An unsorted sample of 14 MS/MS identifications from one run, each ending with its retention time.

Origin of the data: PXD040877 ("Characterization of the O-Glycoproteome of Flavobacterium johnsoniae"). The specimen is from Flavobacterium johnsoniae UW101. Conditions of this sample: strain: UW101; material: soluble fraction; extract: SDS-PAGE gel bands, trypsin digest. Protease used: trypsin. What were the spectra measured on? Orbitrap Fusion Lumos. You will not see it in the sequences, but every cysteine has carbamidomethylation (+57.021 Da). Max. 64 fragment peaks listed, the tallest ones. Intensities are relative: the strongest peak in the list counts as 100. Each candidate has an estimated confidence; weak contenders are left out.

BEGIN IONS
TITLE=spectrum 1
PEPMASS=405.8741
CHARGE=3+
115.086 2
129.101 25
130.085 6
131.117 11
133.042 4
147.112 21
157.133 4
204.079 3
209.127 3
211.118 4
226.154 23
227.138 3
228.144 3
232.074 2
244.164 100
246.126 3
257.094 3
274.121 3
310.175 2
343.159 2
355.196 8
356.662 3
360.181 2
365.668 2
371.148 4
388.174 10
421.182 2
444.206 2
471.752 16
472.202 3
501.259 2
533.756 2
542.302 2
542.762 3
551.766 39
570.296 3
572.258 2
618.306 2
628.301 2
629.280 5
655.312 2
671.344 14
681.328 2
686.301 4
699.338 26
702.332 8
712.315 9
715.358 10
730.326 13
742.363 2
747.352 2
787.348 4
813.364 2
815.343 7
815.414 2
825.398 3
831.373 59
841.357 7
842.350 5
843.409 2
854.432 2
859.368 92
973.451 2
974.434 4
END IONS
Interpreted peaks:
147.112,y1+ +K
244.164,y2+ +P
618.306,y6+
715.358,y7+ +P
471.752,y9++ +AR
551.766,y10++ +C
274.121,b2+ +IC
501.259,b4+ +AR
742.363,b7+ +PSG
843.409,b8+ +T
129.101,y1-H2O+
130.085,y1-NH3+
226.154,y2-H2O+
227.138,y2-NH3+
355.196,y3-H2O+
854.432,y8-NH3+
542.762,y10-H2O++
825.398,b8-H2O+
246.126,a2+
815.414,a8+
343.159,int. PSGT
388.174,int. CAR
472.202,int. PSGTE
133.042,immonium C(cam)
Sequence: ICARPSGTEPK (prob. 99%)
RT (min): 17.6

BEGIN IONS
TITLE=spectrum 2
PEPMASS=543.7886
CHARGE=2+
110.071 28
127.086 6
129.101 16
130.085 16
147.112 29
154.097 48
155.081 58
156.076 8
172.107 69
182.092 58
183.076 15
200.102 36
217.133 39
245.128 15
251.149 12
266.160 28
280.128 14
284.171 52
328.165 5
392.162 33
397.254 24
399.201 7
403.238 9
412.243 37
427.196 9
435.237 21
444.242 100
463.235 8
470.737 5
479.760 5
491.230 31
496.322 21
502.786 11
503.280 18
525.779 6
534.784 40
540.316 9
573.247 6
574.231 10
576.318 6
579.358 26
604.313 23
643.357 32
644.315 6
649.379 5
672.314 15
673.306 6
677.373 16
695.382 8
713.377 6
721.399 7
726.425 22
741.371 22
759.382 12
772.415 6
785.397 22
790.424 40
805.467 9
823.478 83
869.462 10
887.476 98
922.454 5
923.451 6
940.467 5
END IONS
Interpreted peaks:
147.112,y1+ +K
284.171,y2+ +H
397.254,y3+ +L
496.322,y4+ +V
643.357,y5+ +M(+15.99)
790.424,y6+ +F
887.476,y7+ +P
444.242,y7++
479.760,y8++ +A
200.102,b2+ +QA
940.467,b8+
470.737,b8++
129.101,y1-H2O+
130.085,y1-NH3+
266.160,y2-H2O+
579.358,y5-CH4SO+
726.425,y6-CH4SO+
823.478,y7-CH4SO+
412.243,y7-CH4SO++
182.092,b2-H2O+
183.076,b2-NH3+
280.128,b3-NH3+
427.196,b4-NH3+
573.247,b5-H2O+
574.231,b5-NH3+
672.314,b6-H2O+
785.397,b7-H2O+
922.454,b8-H2O+
172.107,a2+
534.784,prec-H2O++
217.133,int. PF-CO
245.128,int. PF
251.149,int. LH
392.162,int. PFM(+15.99)
491.230,int. PFM(+15.99)V
604.313,int. PFM(+15.99)VL
741.371,int. PFM(+15.99)VLH
110.071,immonium H
Sequence: QAPFM(+15.99)VLHK (prob. 99%)
RT (min): 25.3

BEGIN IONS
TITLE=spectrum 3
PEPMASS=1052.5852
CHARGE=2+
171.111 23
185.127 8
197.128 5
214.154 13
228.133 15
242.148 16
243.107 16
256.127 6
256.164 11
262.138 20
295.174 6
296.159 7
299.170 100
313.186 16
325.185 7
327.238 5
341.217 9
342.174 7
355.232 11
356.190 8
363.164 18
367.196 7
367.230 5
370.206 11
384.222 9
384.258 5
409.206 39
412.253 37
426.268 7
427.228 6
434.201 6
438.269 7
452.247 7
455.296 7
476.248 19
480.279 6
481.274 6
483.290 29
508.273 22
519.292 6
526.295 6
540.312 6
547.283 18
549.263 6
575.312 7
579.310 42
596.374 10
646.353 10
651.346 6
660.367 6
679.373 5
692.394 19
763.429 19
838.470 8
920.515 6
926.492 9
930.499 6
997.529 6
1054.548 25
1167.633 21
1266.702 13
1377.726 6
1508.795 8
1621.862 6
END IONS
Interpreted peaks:
262.138,y2+ +DK
409.206,y3+ +F
508.273,y4+ +V
579.310,y5+ +A
692.394,y6+ +I
763.429,y7+ +A
926.492,y8+ +Y
997.529,y9+ +A
1054.548,y10+ +G
1167.633,y11+ +L
1266.702,y12+ +V
1508.795,y14+ +NQ
171.111,b2+ +AV
299.170,b3+ +Q
412.253,b4+ +I
483.290,b5+ +A
596.374,b6+ +L
838.470,b8+ +NQ
575.312,y11-H2O++
1377.726,y13-NH3+
920.515,b9-NH3+
384.258,a4+
455.296,a5+
185.127,int. IA
214.154,int. QI-CO
228.133,int. VQ
242.148,int. QI
243.107,int. NQ
256.164,int. AIA
313.186,int. QIA
341.217,int. VQI
342.174,int. NQV
355.232,int. AIAV
356.190,int. LNQ
363.164,int. GAYA
426.268,int. QIAL
427.228,int. ALNQ
Sequence: AVQIALNQVLGAYAIAVFDK (prob. 99%)
RT (min): 50.0

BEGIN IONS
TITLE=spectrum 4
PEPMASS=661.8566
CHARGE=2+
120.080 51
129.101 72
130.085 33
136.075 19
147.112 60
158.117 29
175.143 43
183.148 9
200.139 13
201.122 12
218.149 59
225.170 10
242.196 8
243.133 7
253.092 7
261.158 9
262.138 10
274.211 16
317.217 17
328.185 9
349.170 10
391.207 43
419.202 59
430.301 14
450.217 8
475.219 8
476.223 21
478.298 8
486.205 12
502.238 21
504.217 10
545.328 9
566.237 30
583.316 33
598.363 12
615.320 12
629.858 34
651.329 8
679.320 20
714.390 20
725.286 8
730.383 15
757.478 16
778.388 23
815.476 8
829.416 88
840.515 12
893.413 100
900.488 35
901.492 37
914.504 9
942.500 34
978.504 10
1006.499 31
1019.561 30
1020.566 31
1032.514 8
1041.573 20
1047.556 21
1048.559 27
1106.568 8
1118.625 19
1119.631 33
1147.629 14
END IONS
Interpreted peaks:
147.112,y1+ +K
218.149,y2+ +A
317.217,y3+ +V
430.301,y4+ +I
545.328,y5+ +D
757.478,y7+ +LV
1041.573,y9+ +HM(+15.99)
419.202,b4+
566.237,b5+ +M(+15.99)
679.320,b6+ +L
778.388,b7+ +V
893.413,b8+ +D
1006.499,b9+ +I
129.101,y1-H2O+
130.085,y1-NH3+
200.139,y2-H2O+
201.122,y2-NH3+
840.515,y8-CH4SO+
502.238,b5-CH4SO+
615.320,b6-CH4SO+
714.390,b7-CH4SO+
829.416,b8-CH4SO+
942.500,b9-CH4SO+
391.207,a4+
651.329,a6+
978.504,a9+
629.858,prec-CH4SO++
328.185,int. LVD
475.219,int. M(+15.99)LVD
Sequence: (-17.03)-QGIHM(+15.99)LVDIVAK (prob. 99%)
RT (min): 37.9

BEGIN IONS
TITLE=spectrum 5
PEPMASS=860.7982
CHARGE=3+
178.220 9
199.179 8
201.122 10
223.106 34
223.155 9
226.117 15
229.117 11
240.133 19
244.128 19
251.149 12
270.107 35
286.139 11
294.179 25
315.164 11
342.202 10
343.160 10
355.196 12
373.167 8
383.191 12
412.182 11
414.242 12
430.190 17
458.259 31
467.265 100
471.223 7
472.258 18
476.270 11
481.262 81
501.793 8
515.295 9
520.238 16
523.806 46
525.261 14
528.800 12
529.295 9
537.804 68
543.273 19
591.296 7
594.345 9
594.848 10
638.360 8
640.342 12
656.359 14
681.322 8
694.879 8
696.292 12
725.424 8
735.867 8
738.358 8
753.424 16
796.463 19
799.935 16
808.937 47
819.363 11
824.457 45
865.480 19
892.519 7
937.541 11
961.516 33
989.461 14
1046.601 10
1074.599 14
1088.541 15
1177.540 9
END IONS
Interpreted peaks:
476.270,y4+
591.296,y5+ +D
738.358,y6+ +F
414.242,b3+ +EKR
640.342,b5+ +PE
753.424,b6+ +I
824.457,b7+ +A
961.516,b8+ +H
481.262,b8++
1074.599,b9+ +L
537.804,b9++
594.345,b10++ +I
694.879,b13++ +SGG
808.937,b15++ +LD
865.480,b16++ +L
201.122,y2-H2O+
458.259,y4-H2O+
240.133,b2-H2O+
472.258,b8-H2O++
528.800,b9-H2O++
529.295,b9-NH3++
799.935,b15-H2O++
725.424,a6+
796.463,a7+
1046.601,a9+
223.155,int. HL-CO
229.117,int. LD
244.128,int. DK
251.149,int. HL
286.139,int. GLD
315.164,int. ISGG
342.202,int. LDL
343.160,int. GGLD
373.167,int. DKE
520.238,int. FDKE
594.848,b10++ 13C
Sequence: EKRPEIAHLISGGLDLIFDKETV (prob. 99%)
RT (min): 41.1

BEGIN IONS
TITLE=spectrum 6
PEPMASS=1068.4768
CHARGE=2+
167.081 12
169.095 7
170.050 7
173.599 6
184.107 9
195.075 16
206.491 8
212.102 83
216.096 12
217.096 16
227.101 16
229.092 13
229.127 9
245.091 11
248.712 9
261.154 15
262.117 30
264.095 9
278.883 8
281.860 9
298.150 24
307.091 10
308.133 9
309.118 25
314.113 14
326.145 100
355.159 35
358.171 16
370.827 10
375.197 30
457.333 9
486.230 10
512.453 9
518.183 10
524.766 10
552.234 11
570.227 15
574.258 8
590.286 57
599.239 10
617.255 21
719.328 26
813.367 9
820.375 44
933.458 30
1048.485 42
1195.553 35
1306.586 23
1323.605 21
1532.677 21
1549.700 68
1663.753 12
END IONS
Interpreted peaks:
261.154,y2+ +NK
375.197,y3+ +N
590.286,y5+ +SQ
719.328,y6+ +E
820.375,y7+ +T
933.458,y8+ +L
1048.485,y9+ +D
1195.553,y10+ +F
1323.605,y11+ +Q
1549.700,y13+ +PE
1663.753,y14+ +N
262.117,b2+ +FN
358.171,y3-NH3+
486.230,y4-NH3+
1306.586,y11-NH3+
1532.677,y13-NH3+
245.091,b2-NH3+
570.227,b5-NH3+
184.107,int. NP-CO
212.102,int. NP
216.096,int. SQ
227.101,int. PE
229.092,int. NN
326.145,int. NPN
355.159,int. PEQ
617.255,int. PEQFD
Sequence: FNPNNPEQFDLTESQNNK (prob. 99%)
RT (min): 32.4

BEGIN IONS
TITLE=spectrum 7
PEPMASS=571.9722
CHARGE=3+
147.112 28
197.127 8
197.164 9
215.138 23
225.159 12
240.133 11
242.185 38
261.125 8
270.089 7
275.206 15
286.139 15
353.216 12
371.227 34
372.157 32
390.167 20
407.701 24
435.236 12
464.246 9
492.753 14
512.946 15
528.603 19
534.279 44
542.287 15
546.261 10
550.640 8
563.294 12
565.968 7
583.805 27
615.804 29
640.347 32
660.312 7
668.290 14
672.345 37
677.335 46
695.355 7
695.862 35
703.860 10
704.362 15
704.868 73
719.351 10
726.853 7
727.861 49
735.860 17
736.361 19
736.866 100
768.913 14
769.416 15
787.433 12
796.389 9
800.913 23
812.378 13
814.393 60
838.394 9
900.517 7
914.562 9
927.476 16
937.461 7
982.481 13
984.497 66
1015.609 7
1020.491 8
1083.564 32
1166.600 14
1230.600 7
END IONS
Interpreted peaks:
147.112,y1+ +K
275.206,y2+ +K
435.236,y3+ +C
563.294,y4+ +Q
677.335,y5+ +N
814.393,y6+ +H
407.701,y6++
927.476,y7+ +I
464.246,y7++
984.497,y8+ +G
492.753,y8++
1083.564,y9+ +V
542.287,y9++
1230.600,y10+ +M(+15.99)
615.804,y10++
672.345,y11++ +I
736.866,y12++ +E
800.913,y13++ +K
534.279,y13+++
242.185,b2+ +LK
371.227,b3+ +E
787.433,b7+
900.517,b8+ +I
640.347,b11++ +HNQ
660.312,y5-NH3+
1166.600,y10-CH4SO+
583.805,y10-CH4SO++
704.868,y12-CH4SO++
727.861,y12-H2O++
768.913,y13-CH4SO++
225.159,b2-NH3+
353.216,b3-H2O+
769.416,b7-H2O+
550.640,prec-CH4SO+++
565.968,prec-H2O+++
261.125,int. IM(+15.99)
372.157,int. EIM(+15.99)-H2O
390.167,int. EIM(+15.99)
Sequence: LKEIM(+15.99)VGIHNQCKK (prob. 99%)
RT (min): 20.9

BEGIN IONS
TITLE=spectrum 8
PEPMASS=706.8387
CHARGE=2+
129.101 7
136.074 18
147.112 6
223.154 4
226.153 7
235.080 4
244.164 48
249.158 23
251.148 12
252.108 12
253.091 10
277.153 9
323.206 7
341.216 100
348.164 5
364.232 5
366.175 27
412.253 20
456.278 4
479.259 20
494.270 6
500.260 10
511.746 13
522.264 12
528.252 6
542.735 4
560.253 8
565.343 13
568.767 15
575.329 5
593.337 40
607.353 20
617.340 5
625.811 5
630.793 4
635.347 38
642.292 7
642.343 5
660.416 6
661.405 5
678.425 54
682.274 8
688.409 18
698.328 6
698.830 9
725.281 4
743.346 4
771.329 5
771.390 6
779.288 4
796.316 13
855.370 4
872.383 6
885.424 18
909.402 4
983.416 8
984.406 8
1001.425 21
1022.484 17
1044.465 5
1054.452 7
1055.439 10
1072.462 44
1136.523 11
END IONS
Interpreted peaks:
147.112,y1+ +K
244.164,y2+ +P
341.216,y3+ +P
412.253,y4+ +A
642.343,y6+ +TE
771.390,y7+ +E
885.424,y8+ +N
1022.484,y9+ +H
511.746,y9++
1136.523,y10+ +N
568.767,y10++
277.153,b2+ +YL
528.252,b4+ +NH
642.292,b5+ +N
771.329,b6+ +E
872.383,b7+ +T
1001.425,b8+ +E
1072.462,b9+ +A
129.101,y1-H2O+
226.153,y2-H2O+
323.206,y3-H2O+
560.253,y10-NH3++
983.416,b8-H2O+
984.406,b8-NH3+
1054.452,b9-H2O+
1055.439,b9-NH3+
249.158,a2+
500.260,a4+
743.346,a6+
1044.465,a9+
698.328,prec-NH3++
252.108,int. NH
136.074,immonium Y
698.830,prec-NH3++ 13C
Sequence: YLNHNETEAPPK (prob. 99%)
RT (min): 20.2

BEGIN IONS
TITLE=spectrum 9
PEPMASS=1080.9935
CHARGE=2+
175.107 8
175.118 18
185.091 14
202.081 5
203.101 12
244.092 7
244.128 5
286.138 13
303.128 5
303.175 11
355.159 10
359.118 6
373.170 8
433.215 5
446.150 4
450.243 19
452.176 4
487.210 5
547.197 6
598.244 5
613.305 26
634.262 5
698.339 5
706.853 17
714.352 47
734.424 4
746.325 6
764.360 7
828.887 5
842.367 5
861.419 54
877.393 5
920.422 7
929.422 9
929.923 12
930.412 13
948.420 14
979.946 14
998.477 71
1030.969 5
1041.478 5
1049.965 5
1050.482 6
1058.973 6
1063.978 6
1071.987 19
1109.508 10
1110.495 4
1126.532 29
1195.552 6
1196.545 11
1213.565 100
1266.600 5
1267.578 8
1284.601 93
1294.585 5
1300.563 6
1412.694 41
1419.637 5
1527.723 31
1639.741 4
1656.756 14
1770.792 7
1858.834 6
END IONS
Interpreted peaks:
175.118,y1+ +R
303.175,y2+ +Q
450.243,y3+ +F
613.305,y4+ +Y
714.352,y5+ +T
861.419,y6+ +F
998.477,y7+ +H
1126.532,y8+ +Q
1213.565,y9+ +S
1284.601,y10+ +A
1412.694,y11+ +K
706.853,y11++
1527.723,y12+ +D
764.360,y12++
1656.756,y13+ +E
828.887,y13++
1770.792,y14+ +N
929.422,y15++ +S
979.946,y16++ +T
203.101,b2+ +TT
634.262,b6+
948.420,b9+ +DKA
1300.563,b12+ +SQH
433.215,y3-NH3+
1109.508,y8-NH3+
1195.552,y9-H2O+
1196.545,y9-NH3+
1266.600,y10-H2O+
1267.578,y10-NH3+
698.339,y11-NH3++
1639.741,y13-NH3+
920.422,y15-H2O++
185.091,b2-H2O+
286.138,b3-H2O+
373.170,b4-H2O+
487.210,b5-H2O+
930.412,b9-H2O+
175.107,a2+
1071.987,prec-H2O++
202.081,int. SN
244.092,int. NE
244.128,int. DK
303.128,int. TSN
359.118,int. NED
446.150,int. SNED
929.923,y15++ 13C
Sequence: TTTSNEDKASQHFTYFQR (prob. 99%)
RT (min): 24.2

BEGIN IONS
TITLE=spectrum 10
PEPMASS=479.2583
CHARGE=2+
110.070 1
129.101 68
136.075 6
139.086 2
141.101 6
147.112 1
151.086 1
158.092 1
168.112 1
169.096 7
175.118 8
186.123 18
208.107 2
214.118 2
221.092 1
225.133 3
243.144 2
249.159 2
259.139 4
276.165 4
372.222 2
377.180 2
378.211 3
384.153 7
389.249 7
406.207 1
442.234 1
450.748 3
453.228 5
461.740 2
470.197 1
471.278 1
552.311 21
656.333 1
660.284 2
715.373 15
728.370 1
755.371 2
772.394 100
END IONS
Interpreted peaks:
175.118,y1+ +R
276.165,y2+ +T
389.249,y3+ +I
552.311,y4+ +Y
715.373,y5+ +Y
772.394,y6+ +G
450.748,y7++ +K
186.123,b2+ +GK
243.144,b3+ +G
406.207,b4+ +Y
158.092,y1-NH3+
259.139,y2-NH3+
372.222,y3-NH3+
755.371,y6-NH3+
442.234,y7-NH3++
168.112,b2-H2O+
169.096,b2-NH3+
225.133,b3-H2O+
378.211,a4+
221.092,int. GY
384.153,int. GYY
136.075,immonium Y
Sequence: GKGYYITR (prob. 99%)
RT (min): 21.1

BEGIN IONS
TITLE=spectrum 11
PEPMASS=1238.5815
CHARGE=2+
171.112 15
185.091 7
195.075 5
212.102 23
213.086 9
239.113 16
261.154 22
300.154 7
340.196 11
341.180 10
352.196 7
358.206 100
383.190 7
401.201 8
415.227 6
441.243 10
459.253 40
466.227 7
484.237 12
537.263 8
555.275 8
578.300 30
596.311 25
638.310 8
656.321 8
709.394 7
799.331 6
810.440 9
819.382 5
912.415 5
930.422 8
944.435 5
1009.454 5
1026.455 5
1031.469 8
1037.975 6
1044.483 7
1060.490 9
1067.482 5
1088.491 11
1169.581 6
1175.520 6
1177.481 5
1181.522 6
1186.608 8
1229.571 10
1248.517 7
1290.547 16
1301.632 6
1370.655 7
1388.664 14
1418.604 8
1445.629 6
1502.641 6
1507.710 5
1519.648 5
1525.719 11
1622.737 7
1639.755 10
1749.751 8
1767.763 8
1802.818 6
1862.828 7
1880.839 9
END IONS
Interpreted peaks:
261.154,y2+ +NK
358.206,y3+ +P
459.253,y4+ +T
596.311,y5+ +H
709.394,y6+ +I
810.440,y7+ +T
1186.608,y10+ +QTF
1301.632,y11+ +D
1388.664,y12+ +S
1525.719,y13+ +H
1639.755,y14+ +N
1802.818,y15+ +Y
171.112,b2+ +GL
300.154,b3+ +E
401.201,b4+ +T
1088.491,b10+
1175.520,b11+ +S
1290.547,b12+ +D
1418.604,b13+ +Q
1519.648,b14+ +T
1767.763,b16+ +FT
1880.839,b17+ +I
1009.454,b18++ +H
340.196,y3-H2O+
341.180,y3-NH3+
441.243,y4-H2O+
578.300,y5-H2O+
1169.581,y10-NH3+
1370.655,y12-H2O+
1507.710,y13-H2O+
1622.737,y14-NH3+
383.190,b4-H2O+
484.237,b5-H2O+
555.275,b6-H2O+
656.321,b7-H2O+
819.382,b8-H2O+
1502.641,b14-NH3+
1749.751,b16-H2O+
1862.828,b17-H2O+
1060.490,a10+
1229.571,prec-H2O++
212.102,int. PN
239.113,int. HT
352.196,int. TIH
Sequence: GLETTATYNHSDQTFTIHTPNK (prob. 99%)
RT (min): 27.2

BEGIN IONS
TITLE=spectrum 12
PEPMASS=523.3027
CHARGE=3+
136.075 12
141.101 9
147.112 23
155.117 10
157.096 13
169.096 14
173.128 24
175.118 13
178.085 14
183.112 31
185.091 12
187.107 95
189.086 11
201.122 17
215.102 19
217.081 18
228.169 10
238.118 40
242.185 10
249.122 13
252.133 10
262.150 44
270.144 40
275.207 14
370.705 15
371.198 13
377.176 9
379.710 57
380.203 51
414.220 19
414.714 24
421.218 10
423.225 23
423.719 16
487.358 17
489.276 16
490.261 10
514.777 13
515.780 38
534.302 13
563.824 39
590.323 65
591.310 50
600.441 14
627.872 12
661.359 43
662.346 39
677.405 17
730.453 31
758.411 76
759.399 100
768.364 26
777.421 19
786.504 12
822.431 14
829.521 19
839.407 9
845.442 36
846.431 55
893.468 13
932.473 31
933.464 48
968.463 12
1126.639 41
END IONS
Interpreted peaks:
147.112,y1+ +K
275.207,y2+ +K
487.358,y4+ +VI
600.441,y5+ +I
786.504,y7+ +GE
1126.639,y10+ +PNE
563.824,y10++
627.872,y11++ +K
677.405,y12++ +V
215.102,b2+ +DV
968.463,b9+
187.107,a2+
Sequence: DVVKPNEGEIVIKK (prob. 99%)
Another precursor seems to contribute: LSSPATLNSR [z=2] - y1+ 175.118, b2+ 201.122, y2+ 262.150, y4+ 489.276, y5+ 590.323, y6+ 661.359, y7+ 758.411, y8+ 845.442, y9+ 932.473
RT (min): 24.9

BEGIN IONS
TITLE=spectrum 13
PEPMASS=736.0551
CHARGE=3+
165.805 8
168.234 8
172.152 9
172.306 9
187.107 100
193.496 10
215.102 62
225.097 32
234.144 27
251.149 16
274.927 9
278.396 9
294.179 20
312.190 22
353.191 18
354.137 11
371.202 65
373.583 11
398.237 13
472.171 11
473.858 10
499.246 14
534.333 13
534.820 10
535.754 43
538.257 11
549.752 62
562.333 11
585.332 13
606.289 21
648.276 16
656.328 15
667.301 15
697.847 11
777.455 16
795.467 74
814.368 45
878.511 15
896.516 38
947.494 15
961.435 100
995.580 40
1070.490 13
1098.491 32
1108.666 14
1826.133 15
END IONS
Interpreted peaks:
234.144,y2+ +SK
371.202,y3+ +H
585.332,y5+ +TI
795.467,y7+ +PL
398.237,y7++
896.516,y8+ +T
995.580,y9+ +V
1108.666,y10+ +I
215.102,b2+ +DV
538.257,b5+ +VSH
667.301,b6+ +E
814.368,b7+ +F
961.435,b8+ +F
1098.491,b9+ +H
549.752,b9++
606.289,b10++ +I
353.191,y3-H2O+
777.455,y7-H2O+
878.511,y8-H2O+
187.107,a2+
225.097,int. SH
251.149,int. HI
294.179,int. TPL-H2O
312.190,int. TPL
354.137,int. SHE
562.333,int. PLTIH
Sequence: DVVSHEFFHIVTPLTIHSK (prob. 99%)
RT (min): 35.8

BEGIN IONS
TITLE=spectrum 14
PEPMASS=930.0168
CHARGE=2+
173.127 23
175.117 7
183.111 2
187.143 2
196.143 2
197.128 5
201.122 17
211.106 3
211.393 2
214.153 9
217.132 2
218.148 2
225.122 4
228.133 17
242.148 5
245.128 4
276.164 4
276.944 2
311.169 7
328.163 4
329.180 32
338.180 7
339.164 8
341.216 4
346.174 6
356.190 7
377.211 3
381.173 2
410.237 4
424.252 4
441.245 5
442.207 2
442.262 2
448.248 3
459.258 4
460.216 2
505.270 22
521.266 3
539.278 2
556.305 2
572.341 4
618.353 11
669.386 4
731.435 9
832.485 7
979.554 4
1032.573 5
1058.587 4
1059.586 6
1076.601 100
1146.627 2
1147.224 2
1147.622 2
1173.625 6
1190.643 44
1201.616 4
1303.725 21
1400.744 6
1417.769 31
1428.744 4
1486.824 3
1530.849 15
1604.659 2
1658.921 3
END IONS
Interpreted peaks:
175.117,y1+ +R
276.164,y2+ +T
377.211,y3+ +T
448.248,y4+ +A
505.270,y5+ +G
618.353,y6+ +I
731.435,y7+ +L
832.485,y8+ +T
979.554,y9+ +F
1076.601,y10+ +P
1190.643,y11+ +N
1303.725,y12+ +L
1417.769,y13+ +N
1530.849,y14+ +I
1658.921,y15+ +Q
201.122,b2+ +TV
329.180,b3+ +Q
442.262,b4+ +I
556.305,b5+ +N
669.386,b6+ +L
1058.587,y10-H2O+
1173.625,y11-NH3+
1400.744,y13-NH3+
183.111,b2-H2O+
311.169,b3-H2O+
424.252,b4-H2O+
539.278,b5-NH3+
173.127,a2+
214.153,int. QI-CO
217.132,int. PF-CO
228.133,int. VQ
242.148,int. QI
245.128,int. PF
328.163,int. PFT-H2O
341.216,int. VQI
346.174,int. PFT
356.190,int. QIN
459.258,int. PFTL
460.216,int. NPFT
572.341,int. PFTLI
Sequence: TVQINLNPFTLIGATTR (prob. 99%)
RT (min): 46.7